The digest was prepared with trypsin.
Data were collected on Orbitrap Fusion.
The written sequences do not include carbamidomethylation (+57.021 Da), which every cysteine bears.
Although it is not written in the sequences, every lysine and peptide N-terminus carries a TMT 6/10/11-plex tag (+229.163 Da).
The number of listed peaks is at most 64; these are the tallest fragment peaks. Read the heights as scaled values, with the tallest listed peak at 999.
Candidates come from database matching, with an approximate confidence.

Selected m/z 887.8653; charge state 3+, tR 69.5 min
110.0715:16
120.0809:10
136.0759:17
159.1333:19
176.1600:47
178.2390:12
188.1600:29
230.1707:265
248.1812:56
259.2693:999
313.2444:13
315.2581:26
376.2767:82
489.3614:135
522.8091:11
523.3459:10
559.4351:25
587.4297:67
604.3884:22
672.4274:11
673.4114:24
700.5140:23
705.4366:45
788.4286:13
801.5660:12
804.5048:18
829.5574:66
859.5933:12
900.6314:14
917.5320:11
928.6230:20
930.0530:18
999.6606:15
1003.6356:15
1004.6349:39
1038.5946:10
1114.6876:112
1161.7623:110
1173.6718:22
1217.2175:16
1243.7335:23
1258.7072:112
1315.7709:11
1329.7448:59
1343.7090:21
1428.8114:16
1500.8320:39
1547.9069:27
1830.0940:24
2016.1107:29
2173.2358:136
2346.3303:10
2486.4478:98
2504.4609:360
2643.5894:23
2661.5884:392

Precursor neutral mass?
2660.574 Da; that is (m/z − 1.00728) times 3.

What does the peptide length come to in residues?
Residue count: 16.

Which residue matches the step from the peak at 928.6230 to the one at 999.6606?
Peak-to-peak difference 71.0376; matches alanine (A), residue mass 71.0371.

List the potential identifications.
KLEVADEAADKVTDLK
ID confidence: 99%

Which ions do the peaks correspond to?
230.17 [cleaved tag] | 376.28 [y1+] | 489.36 [y2+] | 559.44 [a1+] | 587.43 [b1+] | 604.39 [y3+] | 673.41 [internal DKVT] | 700.51 [b2+] | 705.44 [y4+] | 801.57 [a3+] | 804.50 [y5+] | 829.56 [b3+] | 900.63 [a4+] | 928.62 [b4+] | 999.66 [b5+] | 1114.69 [b6+] | 1161.76 [y6+] | 1243.73 [b7+] | 1500.83 [b10+] | 1547.91 [y10+] | 2173.24 [b14+] | 2661.59 [parent+]